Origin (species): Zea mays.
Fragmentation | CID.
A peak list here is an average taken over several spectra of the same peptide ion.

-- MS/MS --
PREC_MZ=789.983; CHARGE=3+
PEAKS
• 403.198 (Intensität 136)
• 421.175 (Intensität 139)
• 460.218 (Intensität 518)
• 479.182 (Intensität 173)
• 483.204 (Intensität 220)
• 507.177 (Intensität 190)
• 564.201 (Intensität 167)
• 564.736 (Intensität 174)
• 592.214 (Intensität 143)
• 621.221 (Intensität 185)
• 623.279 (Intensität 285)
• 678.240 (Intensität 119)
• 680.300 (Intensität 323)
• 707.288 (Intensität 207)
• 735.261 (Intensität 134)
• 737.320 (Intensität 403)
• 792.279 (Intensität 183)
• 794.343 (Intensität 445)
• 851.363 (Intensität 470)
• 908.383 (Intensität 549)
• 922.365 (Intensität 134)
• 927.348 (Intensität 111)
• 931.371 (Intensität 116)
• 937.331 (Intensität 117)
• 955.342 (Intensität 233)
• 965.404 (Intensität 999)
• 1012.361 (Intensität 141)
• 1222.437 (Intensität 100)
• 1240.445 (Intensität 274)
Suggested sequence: DGGGGYGGGGGYGGGGGYGGGGGGYGGGNR
Certainty: 0.99
Monoisotopic mass: 2366.9285 Da | Residues whose order the peaks leave open: D1-Y6, G27-R30
Peak identities: 403.198 -> y4, 460.218 -> y5, 479.182 -> a6, 483.204 -> y12^2+, 507.177 -> b6, 564.201 -> b7, 564.736 -> y13^2+, 621.221 -> b8, 623.279 -> y6, 678.240 -> b9, 680.300 -> y7, 707.288 -> y18^2+, 735.261 -> b10, 737.320 -> y8, 792.279 -> b11, 794.343 -> y9, 851.363 -> y10, 908.383 -> y11, 927.348 -> a12, 931.371 -> y24^2+, 937.331 -> b12-18, 955.342 -> b12, 965.404 -> y12, 1012.361 -> b13, 1222.437 -> b17-18, 1240.445 -> b17